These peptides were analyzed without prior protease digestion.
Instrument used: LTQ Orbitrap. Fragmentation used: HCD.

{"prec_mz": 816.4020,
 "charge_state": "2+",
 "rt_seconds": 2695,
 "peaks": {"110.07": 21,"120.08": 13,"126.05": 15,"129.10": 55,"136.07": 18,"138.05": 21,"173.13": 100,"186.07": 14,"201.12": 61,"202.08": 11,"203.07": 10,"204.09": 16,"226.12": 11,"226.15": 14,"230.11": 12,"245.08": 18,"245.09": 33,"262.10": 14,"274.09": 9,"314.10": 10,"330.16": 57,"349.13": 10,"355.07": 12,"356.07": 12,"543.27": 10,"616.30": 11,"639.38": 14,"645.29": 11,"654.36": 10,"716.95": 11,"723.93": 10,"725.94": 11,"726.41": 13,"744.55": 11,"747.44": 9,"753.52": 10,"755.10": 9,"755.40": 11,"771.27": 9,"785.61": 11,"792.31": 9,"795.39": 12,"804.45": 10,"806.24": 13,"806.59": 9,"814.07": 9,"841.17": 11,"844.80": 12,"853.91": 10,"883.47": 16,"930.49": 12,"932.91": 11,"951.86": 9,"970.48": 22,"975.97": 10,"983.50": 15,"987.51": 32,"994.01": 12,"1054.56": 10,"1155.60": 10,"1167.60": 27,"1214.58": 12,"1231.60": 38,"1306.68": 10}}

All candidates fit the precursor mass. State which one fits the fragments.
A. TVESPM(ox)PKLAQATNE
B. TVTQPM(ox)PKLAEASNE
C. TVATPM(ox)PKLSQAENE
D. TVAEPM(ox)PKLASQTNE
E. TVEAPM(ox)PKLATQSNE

E, sequence TVEAPM(ox)PKLATQSNE.

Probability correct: 99%
Explained peaks:
173.13	a2
201.12	b2
330.16	b3
1231.60	y11
987.51	y9
1167.60	y11-CH4SO
970.48	y9-NH3
245.08	y2-NH3
262.10	y2
639.38	int. PKLATQ
1214.58	y11-NH3
616.30	y11++
645.29	b6
349.13	y3
654.36	int. PM(ox)PKLA
1155.60	b11
1054.56	b10